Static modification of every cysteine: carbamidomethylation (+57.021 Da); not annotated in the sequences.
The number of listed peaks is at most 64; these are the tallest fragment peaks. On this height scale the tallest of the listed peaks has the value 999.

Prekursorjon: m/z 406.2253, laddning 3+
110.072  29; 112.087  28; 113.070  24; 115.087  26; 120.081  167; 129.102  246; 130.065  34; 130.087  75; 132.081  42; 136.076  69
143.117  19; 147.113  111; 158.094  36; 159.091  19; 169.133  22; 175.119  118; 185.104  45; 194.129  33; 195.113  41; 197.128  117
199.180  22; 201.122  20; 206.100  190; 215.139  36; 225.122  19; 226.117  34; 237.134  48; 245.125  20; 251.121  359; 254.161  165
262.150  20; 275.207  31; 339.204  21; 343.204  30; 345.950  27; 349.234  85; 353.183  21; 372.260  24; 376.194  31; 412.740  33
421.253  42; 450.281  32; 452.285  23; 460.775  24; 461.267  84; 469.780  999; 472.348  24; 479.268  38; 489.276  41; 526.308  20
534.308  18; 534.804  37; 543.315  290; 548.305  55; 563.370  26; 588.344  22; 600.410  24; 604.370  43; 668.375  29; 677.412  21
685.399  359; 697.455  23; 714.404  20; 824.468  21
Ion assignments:
175.119 → y1
262.150 → y2
376.194 → y3
489.276 → y4
588.344 → y5
685.399 → y6
343.204 → y6^2
421.253 → y7^2
469.780 → y8^2
543.315 → y9^2
158.094 → y1-17
245.125 → y2-17
668.375 → y6-17
824.468 → y7-17
412.740 → y7-17^2
460.775 → y8-18^2
461.267 → y8-17^2
534.308 → y9-18^2
534.804 → y9-17^2
251.121 → a2
169.133 → int PV-28
197.128 → int PV
254.161 → int PR
450.281 → int PRPV
563.370 → int PRPVL
677.412 → int PRPVLN
112.087 → R-17 immonium
120.081 → F immonium
Shortlist:
- MFPRPVLNSR	very strong
Mass error: -0.5 ppm
Residues the ladder does not order: none

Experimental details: The sample: run type: standard. Fragmentation | HCD. Origin: chemical peptide synthesis.